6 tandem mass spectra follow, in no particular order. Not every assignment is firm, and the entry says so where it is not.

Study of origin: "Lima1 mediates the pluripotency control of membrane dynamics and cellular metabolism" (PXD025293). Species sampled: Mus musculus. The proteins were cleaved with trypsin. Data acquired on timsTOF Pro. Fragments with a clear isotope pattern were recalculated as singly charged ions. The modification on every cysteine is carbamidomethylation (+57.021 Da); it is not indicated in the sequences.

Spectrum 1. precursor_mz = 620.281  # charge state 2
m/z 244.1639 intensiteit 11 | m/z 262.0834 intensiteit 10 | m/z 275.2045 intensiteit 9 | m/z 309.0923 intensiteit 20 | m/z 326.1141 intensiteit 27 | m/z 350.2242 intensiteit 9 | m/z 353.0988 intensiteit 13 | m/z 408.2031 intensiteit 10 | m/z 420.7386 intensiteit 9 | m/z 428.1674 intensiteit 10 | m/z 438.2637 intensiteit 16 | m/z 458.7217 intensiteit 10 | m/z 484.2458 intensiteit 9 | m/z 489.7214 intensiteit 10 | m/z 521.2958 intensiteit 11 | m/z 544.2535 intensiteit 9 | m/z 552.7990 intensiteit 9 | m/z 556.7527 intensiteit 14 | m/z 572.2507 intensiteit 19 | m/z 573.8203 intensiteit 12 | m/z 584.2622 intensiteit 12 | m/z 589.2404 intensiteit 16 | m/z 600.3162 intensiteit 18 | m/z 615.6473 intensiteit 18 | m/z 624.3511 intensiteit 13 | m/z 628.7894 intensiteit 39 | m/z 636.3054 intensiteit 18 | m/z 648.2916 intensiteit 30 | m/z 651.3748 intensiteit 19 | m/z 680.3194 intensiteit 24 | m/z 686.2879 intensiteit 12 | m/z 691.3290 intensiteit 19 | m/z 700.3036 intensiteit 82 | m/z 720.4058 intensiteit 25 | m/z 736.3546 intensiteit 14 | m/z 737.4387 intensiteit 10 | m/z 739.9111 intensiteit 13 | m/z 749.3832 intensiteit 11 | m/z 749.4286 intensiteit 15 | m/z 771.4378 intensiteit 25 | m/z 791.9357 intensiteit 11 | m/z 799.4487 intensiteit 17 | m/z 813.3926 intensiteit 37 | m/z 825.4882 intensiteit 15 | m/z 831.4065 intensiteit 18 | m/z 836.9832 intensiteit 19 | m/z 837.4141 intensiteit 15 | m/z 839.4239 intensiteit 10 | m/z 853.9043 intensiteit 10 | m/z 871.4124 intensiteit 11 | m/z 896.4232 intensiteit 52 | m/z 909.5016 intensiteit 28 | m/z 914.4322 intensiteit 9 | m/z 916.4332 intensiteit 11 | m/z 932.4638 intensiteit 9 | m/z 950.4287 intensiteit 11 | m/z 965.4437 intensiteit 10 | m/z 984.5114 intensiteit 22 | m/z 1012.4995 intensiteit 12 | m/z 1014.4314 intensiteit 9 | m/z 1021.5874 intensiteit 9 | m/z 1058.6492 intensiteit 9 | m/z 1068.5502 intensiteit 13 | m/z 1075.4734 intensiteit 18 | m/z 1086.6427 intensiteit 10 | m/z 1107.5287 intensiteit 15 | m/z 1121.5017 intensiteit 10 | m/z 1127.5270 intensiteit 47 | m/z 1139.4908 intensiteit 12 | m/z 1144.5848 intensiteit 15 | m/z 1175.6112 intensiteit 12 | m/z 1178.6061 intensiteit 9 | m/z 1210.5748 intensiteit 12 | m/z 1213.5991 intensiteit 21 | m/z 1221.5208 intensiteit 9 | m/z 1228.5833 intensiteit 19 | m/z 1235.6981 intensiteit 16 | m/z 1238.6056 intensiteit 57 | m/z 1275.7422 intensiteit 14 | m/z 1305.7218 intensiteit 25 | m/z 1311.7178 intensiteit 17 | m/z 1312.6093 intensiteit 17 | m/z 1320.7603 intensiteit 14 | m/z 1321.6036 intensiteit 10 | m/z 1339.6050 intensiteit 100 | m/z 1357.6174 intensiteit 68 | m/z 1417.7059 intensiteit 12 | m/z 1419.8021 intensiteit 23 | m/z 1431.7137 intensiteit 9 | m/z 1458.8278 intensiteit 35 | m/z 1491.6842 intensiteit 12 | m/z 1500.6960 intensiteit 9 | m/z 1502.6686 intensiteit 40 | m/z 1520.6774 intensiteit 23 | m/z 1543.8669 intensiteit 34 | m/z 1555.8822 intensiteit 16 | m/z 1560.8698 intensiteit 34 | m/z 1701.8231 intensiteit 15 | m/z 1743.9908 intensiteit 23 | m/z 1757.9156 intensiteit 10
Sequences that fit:
1. SSM(ox)HLQLTCF (confidence 50%)
Matched peaks: y2 = 326.1141; a5 = 544.2535; b5 = 572.2507; b6-64 = 636.3054; b6 = 700.3036; b7 = 813.3926; b8-18 = 896.4232; b8 = 914.4322

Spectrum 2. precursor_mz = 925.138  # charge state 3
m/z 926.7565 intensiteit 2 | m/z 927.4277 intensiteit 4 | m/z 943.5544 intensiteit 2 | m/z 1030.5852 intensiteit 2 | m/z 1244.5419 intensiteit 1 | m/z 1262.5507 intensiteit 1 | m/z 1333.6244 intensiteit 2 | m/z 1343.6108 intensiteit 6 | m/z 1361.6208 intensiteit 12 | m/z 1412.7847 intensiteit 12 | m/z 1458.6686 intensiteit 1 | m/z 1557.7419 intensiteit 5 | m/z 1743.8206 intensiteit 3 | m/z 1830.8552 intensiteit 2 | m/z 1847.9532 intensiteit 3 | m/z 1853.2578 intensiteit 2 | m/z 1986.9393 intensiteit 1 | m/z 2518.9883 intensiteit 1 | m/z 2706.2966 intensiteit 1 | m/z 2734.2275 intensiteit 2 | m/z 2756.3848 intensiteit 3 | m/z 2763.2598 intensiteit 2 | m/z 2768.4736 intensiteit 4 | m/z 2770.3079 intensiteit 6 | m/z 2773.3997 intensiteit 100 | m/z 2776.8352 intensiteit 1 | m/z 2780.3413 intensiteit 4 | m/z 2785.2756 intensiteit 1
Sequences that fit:
1. HGWVLGEHGDSSVPVWSGVNVAGVSLK (confidence 90%)
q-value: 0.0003; Specificity: one end was not made by the enzyme
Matched peaks: y10 = 943.5544; y11 = 1030.5852; b12-18 = 1244.5419; b12 = 1262.5507; a13 = 1333.6244; b13-18 = 1343.6108; b13 = 1361.6208; y14 = 1412.7847; b14 = 1458.6686; b15 = 1557.7419; b16 = 1743.8206; b17 = 1830.8552; b19 = 1986.9393; precursor = 2773.3997

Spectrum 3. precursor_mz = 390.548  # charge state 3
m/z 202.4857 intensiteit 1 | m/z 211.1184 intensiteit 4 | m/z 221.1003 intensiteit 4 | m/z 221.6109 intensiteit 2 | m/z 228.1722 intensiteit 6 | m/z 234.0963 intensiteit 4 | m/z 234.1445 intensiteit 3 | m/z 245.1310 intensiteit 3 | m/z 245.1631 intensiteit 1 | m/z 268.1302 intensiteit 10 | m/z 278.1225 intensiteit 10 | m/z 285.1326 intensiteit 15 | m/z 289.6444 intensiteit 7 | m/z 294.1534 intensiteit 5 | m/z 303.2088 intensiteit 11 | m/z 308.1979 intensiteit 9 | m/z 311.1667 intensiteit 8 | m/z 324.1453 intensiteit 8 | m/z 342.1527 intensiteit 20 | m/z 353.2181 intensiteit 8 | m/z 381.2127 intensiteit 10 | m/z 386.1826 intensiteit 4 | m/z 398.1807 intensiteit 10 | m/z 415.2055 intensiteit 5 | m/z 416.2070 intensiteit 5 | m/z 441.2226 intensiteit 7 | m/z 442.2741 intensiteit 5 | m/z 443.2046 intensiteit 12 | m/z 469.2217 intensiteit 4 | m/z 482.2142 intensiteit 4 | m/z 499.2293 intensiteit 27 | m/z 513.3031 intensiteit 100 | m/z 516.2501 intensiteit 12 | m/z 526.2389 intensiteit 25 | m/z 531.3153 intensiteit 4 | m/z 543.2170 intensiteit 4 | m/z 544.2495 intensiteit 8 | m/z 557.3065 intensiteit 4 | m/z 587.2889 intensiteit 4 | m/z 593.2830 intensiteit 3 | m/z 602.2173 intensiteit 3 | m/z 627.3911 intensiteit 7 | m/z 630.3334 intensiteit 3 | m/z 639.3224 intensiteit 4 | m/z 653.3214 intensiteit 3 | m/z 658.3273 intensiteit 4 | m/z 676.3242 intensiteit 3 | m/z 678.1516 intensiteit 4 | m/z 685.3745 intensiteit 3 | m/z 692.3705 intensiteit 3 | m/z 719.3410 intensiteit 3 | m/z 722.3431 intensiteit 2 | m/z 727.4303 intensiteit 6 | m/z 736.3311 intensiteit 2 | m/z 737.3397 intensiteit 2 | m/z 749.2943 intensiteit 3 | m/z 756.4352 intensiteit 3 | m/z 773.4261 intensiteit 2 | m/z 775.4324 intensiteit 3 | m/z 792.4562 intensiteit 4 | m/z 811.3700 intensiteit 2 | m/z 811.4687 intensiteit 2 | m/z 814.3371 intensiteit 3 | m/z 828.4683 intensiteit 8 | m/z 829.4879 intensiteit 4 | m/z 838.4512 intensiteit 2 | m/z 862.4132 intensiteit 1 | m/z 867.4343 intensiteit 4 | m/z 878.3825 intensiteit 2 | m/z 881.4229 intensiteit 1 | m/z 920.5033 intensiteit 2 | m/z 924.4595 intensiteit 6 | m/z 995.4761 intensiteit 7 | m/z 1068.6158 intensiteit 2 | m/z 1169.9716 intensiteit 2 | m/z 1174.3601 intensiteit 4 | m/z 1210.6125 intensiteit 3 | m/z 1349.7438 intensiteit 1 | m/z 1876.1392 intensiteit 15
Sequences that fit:
1. GFHTTID(-h2o)IGVK (confidence 75%)
2. GFHTT(-h2o)IDIGVK (confidence 5%)
Matched peaks (top candidate): y2-18 = 228.1722; internal-D(-h2o)IG = 268.1302; b3-18 = 324.1453; b3 = 342.1527; internal-ID(-h2o)IG = 381.2127; internal-FHT = 386.1826; a4 = 415.2055; b4 = 443.2046; y5 = 513.3031; b5-18 = 526.2389; b5 = 544.2495; b6-18 = 639.3224; y7 = 727.4303; b7-18 = 736.3311; y8-17 = 811.4687; y8 = 828.4683; b8 = 867.4343; b9 = 924.4595

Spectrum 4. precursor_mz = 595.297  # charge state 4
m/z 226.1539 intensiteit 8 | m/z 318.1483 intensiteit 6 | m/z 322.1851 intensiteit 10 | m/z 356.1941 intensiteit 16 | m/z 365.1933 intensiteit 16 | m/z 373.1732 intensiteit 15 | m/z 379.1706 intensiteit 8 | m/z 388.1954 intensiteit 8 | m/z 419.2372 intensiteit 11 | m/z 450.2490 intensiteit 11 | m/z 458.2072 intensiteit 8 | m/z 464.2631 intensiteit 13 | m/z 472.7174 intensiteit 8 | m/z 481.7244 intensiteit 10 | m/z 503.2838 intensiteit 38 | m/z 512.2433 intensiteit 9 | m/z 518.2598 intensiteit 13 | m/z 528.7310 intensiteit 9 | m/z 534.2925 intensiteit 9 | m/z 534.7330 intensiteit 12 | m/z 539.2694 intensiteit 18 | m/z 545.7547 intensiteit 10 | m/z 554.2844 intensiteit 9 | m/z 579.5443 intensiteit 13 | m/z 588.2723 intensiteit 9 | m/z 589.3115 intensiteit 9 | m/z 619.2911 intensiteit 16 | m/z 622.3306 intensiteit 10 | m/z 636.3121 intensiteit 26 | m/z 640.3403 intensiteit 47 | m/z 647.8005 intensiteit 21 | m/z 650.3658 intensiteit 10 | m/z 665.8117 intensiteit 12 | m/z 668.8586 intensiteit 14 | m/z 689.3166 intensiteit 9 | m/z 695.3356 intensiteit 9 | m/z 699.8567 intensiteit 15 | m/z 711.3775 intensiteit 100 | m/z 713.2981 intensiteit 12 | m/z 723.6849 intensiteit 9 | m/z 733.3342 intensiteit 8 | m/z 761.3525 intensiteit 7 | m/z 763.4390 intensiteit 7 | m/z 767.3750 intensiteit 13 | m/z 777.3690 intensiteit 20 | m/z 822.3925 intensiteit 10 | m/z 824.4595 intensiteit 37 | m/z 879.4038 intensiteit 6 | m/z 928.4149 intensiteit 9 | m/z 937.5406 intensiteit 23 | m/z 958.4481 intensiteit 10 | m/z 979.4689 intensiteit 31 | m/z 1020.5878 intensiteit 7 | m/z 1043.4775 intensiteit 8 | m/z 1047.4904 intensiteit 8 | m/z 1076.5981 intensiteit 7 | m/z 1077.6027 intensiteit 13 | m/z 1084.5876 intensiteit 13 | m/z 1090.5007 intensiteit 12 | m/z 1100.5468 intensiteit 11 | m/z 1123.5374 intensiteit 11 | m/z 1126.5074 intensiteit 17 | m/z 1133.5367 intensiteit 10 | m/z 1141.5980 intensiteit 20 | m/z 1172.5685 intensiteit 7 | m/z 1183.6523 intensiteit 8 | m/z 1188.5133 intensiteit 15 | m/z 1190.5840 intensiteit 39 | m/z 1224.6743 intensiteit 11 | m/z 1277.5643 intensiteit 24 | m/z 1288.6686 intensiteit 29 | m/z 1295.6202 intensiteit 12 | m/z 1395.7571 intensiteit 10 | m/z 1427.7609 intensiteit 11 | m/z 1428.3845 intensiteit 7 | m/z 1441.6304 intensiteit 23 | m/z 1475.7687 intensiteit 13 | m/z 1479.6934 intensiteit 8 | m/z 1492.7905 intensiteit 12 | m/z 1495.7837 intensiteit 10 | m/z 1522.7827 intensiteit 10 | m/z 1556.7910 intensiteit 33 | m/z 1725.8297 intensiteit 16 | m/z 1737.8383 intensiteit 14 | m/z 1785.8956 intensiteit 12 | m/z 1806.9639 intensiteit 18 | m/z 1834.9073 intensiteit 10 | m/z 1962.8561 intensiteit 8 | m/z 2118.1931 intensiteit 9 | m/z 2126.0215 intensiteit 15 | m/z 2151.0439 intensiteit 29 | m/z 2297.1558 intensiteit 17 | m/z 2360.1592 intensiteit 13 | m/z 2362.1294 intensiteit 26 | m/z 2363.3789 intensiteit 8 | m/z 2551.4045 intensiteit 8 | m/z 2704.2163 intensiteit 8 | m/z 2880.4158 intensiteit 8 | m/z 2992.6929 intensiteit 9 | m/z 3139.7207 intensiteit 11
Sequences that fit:
1. LNHVGDWGT(-h2o)QFGM(ox)LIAHLQDK (confidence 85%)
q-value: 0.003
Matched peaks: internal-GM(ox)L = 318.1483; internal-IAH = 322.1851; y6^2 = 356.1941; b3 = 365.1933; y3-17 = 373.1732; internal-AHLQ = 450.2490; b4 = 464.2631; b9-18^2 = 472.7174; b9^2 = 481.7244; y4 = 503.2838; b10^2 = 545.7547; b11^2 = 619.2911; y5-18 = 622.3306; b6 = 636.3121; y5 = 640.3403; b12^2 = 647.8005; y12-18^2 = 699.8567; y6 = 711.3775; b7 = 822.3925; y7 = 824.4595; b8 = 879.4038; y8 = 937.5406; y9-64 = 1020.5878; y10-64 = 1077.6027; y9 = 1084.5876; b10 = 1090.5007; y10 = 1141.5980; y11-64 = 1224.6743; b12-17 = 1277.5643; y11 = 1288.6686; b13 = 1441.6304; y14-64 = 1492.7905; y14 = 1556.7910; y15-17 = 1725.8297; y19 = 2151.0439

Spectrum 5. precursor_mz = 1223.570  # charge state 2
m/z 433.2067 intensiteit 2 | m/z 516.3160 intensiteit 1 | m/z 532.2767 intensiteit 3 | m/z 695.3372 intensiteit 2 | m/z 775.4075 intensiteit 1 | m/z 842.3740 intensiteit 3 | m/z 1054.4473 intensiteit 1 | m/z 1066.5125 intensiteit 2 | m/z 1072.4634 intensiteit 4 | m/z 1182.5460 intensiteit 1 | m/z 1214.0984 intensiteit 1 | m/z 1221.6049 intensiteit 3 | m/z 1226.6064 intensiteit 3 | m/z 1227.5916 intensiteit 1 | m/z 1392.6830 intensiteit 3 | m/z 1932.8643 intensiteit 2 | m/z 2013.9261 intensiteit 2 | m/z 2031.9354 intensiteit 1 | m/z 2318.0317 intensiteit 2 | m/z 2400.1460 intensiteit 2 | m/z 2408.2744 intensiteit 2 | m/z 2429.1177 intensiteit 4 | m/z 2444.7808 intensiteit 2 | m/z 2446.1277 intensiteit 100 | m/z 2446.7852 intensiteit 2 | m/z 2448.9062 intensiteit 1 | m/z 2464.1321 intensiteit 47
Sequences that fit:
1. GFEVVYM(ox)T(-h2o)EPIDEYCVQQLK (confidence 25%)
2. GFEVVYM(ox)TE(-h2o)PIDEYCVQQLK (confidence 5%)
Matched peaks (top candidate): b4 = 433.2067; y4 = 516.3160; b5 = 532.2767; b6 = 695.3372; y6 = 775.4075; b7 = 842.3740; b9 = 1054.4473; y9 = 1182.5460; y11 = 1392.6830; y16 = 2013.9261; precursor = 2446.1277

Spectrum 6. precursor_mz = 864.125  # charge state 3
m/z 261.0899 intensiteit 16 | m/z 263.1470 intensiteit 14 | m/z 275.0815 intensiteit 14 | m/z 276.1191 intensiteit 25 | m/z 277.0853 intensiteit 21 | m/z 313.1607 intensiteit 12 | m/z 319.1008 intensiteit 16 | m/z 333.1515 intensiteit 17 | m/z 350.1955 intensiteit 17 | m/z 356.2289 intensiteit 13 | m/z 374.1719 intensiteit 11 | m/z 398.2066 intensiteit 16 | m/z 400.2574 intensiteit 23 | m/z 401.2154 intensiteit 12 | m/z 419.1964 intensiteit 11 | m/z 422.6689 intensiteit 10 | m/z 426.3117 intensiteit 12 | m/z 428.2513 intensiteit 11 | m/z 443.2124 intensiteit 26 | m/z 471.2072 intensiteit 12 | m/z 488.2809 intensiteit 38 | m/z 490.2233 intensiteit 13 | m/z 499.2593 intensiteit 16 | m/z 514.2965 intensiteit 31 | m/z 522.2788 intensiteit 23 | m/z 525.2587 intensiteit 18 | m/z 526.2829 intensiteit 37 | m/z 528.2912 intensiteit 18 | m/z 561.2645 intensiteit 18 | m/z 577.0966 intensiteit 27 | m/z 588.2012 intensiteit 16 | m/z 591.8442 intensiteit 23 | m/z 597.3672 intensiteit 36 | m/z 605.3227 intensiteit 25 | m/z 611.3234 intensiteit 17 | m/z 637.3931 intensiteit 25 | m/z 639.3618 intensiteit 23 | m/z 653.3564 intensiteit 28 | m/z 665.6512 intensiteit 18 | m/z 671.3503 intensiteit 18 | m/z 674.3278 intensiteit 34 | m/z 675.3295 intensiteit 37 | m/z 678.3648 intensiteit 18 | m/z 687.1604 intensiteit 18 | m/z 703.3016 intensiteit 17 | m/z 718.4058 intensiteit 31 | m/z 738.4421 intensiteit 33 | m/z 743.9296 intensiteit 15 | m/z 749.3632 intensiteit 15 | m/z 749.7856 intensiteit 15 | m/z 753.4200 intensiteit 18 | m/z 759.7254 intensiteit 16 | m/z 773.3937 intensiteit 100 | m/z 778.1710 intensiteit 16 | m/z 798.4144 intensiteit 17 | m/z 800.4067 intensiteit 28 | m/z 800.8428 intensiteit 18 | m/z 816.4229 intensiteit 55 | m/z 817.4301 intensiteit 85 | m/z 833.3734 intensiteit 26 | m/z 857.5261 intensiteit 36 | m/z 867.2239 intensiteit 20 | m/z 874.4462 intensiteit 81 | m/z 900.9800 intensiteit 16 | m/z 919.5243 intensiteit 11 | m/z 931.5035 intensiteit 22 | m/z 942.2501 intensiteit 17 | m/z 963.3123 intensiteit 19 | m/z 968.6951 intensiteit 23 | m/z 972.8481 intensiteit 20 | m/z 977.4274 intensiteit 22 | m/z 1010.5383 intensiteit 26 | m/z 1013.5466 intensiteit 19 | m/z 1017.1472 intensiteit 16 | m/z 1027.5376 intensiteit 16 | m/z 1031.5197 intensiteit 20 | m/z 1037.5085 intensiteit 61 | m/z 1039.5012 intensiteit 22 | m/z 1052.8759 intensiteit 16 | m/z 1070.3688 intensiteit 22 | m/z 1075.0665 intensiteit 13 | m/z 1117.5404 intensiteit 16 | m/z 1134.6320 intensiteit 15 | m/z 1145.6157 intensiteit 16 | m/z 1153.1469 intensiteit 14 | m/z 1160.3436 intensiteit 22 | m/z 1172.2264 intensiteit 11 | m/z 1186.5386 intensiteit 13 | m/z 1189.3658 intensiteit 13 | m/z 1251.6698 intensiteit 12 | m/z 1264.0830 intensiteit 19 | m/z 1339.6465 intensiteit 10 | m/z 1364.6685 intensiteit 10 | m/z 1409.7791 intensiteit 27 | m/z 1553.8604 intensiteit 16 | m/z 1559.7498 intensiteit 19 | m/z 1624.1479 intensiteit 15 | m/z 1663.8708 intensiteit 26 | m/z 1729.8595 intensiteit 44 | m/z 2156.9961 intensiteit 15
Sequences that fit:
1. SIQNPLYPITVDVLYTVCNPVGK (confidence 90%)
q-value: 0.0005; Specificity: one end was not made by the enzyme
Matched peaks: y4 = 400.2574; y5 = 514.2965; internal-PITVD = 526.2829; b6 = 653.3564; y6 = 674.3278; y7 = 773.3937; b7-18 = 798.4144; b7 = 816.4229; y8 = 874.4462; y9 = 1037.5085; y12 = 1364.6685; b14 = 1553.8604